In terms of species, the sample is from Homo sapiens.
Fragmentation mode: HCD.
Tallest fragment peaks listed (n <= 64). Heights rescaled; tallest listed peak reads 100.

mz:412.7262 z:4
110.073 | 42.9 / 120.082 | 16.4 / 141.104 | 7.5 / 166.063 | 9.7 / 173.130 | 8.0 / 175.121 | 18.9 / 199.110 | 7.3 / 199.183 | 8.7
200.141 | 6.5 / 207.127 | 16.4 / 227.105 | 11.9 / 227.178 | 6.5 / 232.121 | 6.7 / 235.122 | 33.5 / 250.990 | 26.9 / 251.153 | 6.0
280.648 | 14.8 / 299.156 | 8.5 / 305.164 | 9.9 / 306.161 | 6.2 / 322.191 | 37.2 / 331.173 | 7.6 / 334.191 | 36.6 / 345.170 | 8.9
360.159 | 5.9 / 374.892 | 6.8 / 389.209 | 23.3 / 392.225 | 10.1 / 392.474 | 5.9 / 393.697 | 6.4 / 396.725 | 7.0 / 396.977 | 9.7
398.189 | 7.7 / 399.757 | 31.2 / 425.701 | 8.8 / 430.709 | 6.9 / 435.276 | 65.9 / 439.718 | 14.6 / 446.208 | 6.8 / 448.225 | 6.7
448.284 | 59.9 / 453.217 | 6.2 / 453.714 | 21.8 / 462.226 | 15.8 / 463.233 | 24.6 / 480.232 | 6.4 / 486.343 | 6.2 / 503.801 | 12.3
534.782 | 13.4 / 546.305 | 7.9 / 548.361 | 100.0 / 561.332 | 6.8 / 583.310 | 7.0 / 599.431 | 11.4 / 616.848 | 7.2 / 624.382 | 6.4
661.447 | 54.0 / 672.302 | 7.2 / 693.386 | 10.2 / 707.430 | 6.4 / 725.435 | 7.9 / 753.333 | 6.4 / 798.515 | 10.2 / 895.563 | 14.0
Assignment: M[Oxidation]IHEPEPHILLFR - very strong, 99%
Modified residues: oxidation on M1
Formula: C76H118N20O19S
Theoretical neutral mass: 1646.8603 Da
Precursor error: +9.3 ppm
Intensity explained: 66%
Cleavages seen: 9 of 12
Neutral mass: 1646.876 Da
Order taken from the database: M1-H3, P5-E6
Annotated peaks:
ion	m/z
y4	548.361
y3	435.276
y7(2+)	448.284
y5	661.447
imm. H	110.073
y2	322.191
b3-CH4SO	334.191
internal PH	235.122
y6(2+)	399.757
b4-CH4SO	463.233
y1	175.121
internal PH-CO	207.127
imm. F	120.082
y7	895.563
y8-H2O(2+)	503.801
internal EP	227.105
y2-NH3	305.164
precursor-CH4SO(4+) 13C	396.977
b7(2+)	425.701
internal IL-CO	199.183
b3	398.189
internal EP-CO	199.110
y10-H2O(2+)	616.848
precursor-CH4SO(4+)	396.725
y9(2+)	561.332
internal IL	227.178
b6	753.333
internal IH	251.153